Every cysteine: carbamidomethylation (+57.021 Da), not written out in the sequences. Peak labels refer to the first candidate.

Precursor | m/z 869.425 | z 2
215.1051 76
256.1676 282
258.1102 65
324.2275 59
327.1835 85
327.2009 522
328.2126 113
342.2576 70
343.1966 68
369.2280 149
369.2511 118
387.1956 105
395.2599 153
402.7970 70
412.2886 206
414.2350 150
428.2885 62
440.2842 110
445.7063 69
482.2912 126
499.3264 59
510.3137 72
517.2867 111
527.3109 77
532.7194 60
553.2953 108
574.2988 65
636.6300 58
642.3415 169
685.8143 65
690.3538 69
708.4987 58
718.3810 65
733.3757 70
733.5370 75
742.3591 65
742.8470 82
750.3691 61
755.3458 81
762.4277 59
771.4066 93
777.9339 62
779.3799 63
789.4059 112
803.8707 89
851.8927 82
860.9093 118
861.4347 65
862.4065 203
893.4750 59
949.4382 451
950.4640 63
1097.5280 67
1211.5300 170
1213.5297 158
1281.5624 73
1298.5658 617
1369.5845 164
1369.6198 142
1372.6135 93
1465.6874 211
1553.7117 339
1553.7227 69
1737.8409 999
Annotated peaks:
517.2867 → y4+
733.3757 → y6+ +DT
862.4065 → y7+ +E
949.4382 → y8+ +S
1211.5300 → y10+ +DF
1298.5658 → y11+ +S
1369.6198 → y12+ +A
1553.7227 → y14+ +AL
256.1676 → b3+ +LAA
369.2511 → b4+ +L
440.2842 → b5+ +A
527.3109 → b6+ +S
642.3415 → b7+ +D
789.4059 → b8+ +F
1281.5624 → y11-NH3+
1465.6874 → y13-NH3+
803.8707 → y15-H2O++
771.4066 → b8-H2O+
412.2886 → a5+
860.9093 → precursor-NH3++
1737.8409 → precursor+
327.2009 → internal-AALA
343.1966 → internal-TLQ
Ranked matches:
  LAALASDFSEDTLQEK [confident]
Modified residues: none; Chemical formula: C75H120N18O29; Monoisotopic mass: 1736.8469 Da; Explained intensity: 58%; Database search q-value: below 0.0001; From protein: Nuclear pore complex protein Nup133 (NUP133, F1MM55); Protein positions: 995-1010; Taxon: Bos taurus; Neutral mass: 1736.835 Da; Stretches of unproven order: L1-A2, D11-T12, L13-K16

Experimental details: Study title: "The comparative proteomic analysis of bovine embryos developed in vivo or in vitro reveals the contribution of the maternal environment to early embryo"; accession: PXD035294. The sample was sourced from Bos taurus. Experimental condition: material: pool of 4 embryos; time: 4-6 cell stage. Enzymatic digestion was performed using trypsin. Source instrument: timsTOF.